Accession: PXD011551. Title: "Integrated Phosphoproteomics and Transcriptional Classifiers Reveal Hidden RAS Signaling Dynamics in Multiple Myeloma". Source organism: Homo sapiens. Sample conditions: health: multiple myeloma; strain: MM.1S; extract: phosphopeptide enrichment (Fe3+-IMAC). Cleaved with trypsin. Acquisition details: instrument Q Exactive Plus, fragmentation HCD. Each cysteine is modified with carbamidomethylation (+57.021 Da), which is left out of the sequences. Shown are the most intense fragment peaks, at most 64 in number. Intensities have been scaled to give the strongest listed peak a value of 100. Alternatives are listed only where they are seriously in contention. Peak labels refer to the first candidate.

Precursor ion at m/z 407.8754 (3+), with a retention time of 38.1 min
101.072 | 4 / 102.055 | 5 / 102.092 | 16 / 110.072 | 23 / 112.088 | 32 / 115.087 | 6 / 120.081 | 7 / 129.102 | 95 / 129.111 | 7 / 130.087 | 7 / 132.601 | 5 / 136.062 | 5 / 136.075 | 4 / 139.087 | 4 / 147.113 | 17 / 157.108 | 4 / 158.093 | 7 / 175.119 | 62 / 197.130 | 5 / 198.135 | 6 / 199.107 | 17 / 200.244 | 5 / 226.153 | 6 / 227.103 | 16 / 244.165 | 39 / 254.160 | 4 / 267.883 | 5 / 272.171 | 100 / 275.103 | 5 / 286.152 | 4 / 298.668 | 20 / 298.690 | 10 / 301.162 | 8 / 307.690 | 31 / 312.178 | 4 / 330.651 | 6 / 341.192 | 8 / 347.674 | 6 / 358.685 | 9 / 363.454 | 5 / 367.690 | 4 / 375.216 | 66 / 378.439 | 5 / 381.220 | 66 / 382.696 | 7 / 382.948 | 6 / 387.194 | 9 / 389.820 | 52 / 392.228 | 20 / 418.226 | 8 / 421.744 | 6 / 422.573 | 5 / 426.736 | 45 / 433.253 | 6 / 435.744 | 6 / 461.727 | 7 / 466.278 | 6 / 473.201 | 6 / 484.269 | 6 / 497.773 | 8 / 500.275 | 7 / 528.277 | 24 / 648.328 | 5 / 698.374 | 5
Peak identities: 175.119 y1 | 272.171 y2 | 347.674 y5^2+ | 286.152 b2 | 528.277 b4 | 392.228 b6^2+ | 157.108 y1-H2O | 158.093 y1-NH3 | 254.160 y2-H2O | 341.192 y3-H3PO4 | 484.269 y8-H3PO4^2+ | 426.736 b7-H3PO4^2+ | 129.111 a1 | 375.216 p-H3PO4^3+ | 102.055 immonium E | 112.088 immonium R-NH3
Candidates, best first:
  RELEVRS[+79.9663]PR [0.99]
Mods: phosphorylation on S7; Elemental formula: C47H85N18O18P; Explained intensity: 39%; Cleavages seen: 5 of 8; From protein: Dolichol-phosphate mannosyltransferase subunit 1 (DPM1, O60762); Taxon: Homo sapiens; Precursor neutral mass: 1220.604 Da; Order taken from the database: R1-E2, L3-E4, V5-R6